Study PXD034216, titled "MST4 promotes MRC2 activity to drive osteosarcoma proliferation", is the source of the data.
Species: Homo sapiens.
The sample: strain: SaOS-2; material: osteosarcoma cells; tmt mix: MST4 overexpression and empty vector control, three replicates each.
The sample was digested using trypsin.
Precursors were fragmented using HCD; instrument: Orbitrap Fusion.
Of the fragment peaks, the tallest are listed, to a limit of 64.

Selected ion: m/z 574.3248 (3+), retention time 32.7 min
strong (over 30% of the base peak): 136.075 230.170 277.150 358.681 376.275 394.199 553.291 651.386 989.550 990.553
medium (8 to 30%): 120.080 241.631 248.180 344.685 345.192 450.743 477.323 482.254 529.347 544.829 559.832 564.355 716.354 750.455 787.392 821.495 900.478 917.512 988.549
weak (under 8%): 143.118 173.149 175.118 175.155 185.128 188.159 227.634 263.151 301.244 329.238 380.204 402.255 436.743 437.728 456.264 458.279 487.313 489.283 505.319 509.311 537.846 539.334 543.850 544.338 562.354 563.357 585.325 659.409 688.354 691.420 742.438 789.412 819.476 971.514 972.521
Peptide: [TMT6plex]-DHAYALAVSSTK[TMT6plex] (0.99)
Mods: a TMT 6/10/11-plex tag on the N-terminus and a TMT 6/10/11-plex tag on K12; Mass error: -2.1 ppm; Share of listed intensity explained: 64%; Bonds covered: 10 of 11; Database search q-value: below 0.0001; Observed mass: 1719.953 Da
Identified fragments: 136.075 [imm. Y] | 185.128 [internal AL] | 230.170 [intact tag] | 241.631 [b(2)^2+] | 277.150 [b(3)^2+] | 358.681 [b(4)^2+] | 376.275 [y(1)] | 394.199 [b(5)^2+] | 450.743 [b(6)^2+] | 477.323 [y(2)] | 482.254 [b(2)] | 553.291 [b(3)] | 564.355 [y(3)] | 651.386 [y(4)] | 716.354 [b(4)] | 750.455 [y(5)] | 787.392 [b(5)] | 821.495 [y(6)] | 900.478 [b(6)] | 971.514 [b(7)] | 972.521 [b(7) isotope]